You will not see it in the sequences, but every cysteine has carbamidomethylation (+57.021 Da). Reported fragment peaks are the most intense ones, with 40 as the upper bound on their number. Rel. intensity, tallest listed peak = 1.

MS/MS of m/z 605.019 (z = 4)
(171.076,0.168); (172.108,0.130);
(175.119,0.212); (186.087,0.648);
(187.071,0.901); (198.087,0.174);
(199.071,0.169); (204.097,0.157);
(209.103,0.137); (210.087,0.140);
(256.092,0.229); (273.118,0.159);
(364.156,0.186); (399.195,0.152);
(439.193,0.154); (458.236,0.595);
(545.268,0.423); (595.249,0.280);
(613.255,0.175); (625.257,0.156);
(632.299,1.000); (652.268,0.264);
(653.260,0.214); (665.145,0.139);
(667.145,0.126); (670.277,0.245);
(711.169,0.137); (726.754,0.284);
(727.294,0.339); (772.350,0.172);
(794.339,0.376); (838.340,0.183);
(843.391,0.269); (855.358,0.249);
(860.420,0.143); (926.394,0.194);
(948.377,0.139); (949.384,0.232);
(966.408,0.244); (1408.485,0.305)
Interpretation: HAETSSGGQAASSQ[+0.9840]EQAR[+0.9840]SSPGER (0.50); HAETSSGGQAASSQEQ[+0.9840]AR[+0.9840]SSPGER (0.45)
The peaks do not settle the modification site.
Taxon: Homo sapiens
Assignments, assuming the first: 632.299: y6, 187.071: int(GE), 186.087: int(GQ), 458.236: y4, 545.268: y5, 727.294: b8, 595.249: b6-H2O, 843.391: y8-NH3, 652.268: b7-H2O, 855.358: b9, 670.277: b7, 175.119: y1, 926.394: b10, 364.156: b8^2, 838.340: b9-NH3, 613.255: b6, 772.350: y7-NH3, 439.193: b4, 860.420: y8, 209.103: b2

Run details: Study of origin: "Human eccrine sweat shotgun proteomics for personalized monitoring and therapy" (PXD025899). organism=Homo sapiens. Experimental condition: material: eccrine sweat; clinical group: healthy. The digestion used trypsin. The data come from Q Exactive Plus. Charge deconvolution was applied to those fragments whose charge was readable.